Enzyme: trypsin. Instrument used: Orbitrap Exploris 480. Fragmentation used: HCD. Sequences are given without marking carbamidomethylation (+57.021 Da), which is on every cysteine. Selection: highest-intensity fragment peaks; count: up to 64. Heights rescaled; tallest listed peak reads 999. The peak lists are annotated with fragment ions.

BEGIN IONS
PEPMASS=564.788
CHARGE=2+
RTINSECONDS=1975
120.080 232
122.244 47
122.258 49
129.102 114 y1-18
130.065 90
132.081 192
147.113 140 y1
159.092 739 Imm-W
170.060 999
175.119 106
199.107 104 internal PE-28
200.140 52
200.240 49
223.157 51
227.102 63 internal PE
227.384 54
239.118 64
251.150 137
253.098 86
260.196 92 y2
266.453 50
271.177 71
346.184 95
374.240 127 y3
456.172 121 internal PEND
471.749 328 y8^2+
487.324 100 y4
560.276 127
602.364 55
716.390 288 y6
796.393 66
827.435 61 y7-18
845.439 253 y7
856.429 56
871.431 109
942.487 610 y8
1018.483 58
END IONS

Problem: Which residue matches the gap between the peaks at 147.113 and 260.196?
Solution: A difference of 113.083 is observed; it matches leucine or isoleucine (L/I), residue mass 113.084.

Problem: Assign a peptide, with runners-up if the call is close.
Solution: {"WPENDINLK": "99%"}

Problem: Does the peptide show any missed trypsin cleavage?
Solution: No missed cleavages.

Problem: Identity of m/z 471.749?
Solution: The peak at m/z 471.749 belongs to y8^2+, i.e. the last 8 residues (PENDINLK), charge 2+.

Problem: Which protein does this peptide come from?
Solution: UDP-N-acetylmuramate--L-alanyl-gamma-D-glutamyl-meso-2,6-diaminoheptandioate ligase (mpl, P37773, Escherichia coli), residues 219 to 227.